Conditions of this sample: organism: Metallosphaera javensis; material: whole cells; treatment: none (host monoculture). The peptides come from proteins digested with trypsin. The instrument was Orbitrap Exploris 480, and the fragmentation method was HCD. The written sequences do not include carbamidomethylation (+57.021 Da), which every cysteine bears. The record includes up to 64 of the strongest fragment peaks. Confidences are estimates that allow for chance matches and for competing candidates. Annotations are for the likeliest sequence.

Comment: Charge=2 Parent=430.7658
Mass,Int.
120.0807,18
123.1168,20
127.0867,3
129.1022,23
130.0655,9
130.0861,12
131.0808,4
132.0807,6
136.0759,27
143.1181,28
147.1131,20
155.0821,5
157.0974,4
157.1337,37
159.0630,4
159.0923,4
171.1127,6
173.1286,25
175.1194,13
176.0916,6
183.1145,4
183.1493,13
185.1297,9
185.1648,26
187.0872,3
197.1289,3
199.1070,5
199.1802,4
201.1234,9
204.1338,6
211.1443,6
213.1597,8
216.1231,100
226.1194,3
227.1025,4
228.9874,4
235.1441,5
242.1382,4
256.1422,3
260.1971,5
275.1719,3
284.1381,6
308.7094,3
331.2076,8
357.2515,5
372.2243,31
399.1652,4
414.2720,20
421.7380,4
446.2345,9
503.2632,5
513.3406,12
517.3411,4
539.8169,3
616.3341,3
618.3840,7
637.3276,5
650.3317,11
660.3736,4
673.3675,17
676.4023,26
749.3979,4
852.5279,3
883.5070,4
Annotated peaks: y1+ (147.1131), y2+ (260.1971), y3+ (357.2515), y4+ (414.2720), y5+ (513.3406), y6+ (676.4023), b2+ (185.1297), y1-H2O+ (129.1022), y1-NH3+ (130.0861), a2+ (157.1337), Imm-Y (136.0759)
Call: ALYVGPLK (confidence 99%)
PTMs: none | Chemical formula: C42H69N9O10 | Theoretical neutral mass: 859.5167 Da | Share of listed intensity explained: 28% | Backbone bonds with an ion: 6 of 7 | Precursor neutral mass: 859.517 Da | Order taken from the database: A1-L2
Likely interfering peptide: IVFMPAGK, 2+, precursor 431.75. Ions: y2+ (204.1338), b2+ (213.1597), y3+ (275.1719), y4+ (372.2243), y5+ (503.2632), y6+ (650.3317), y7+ (749.3979)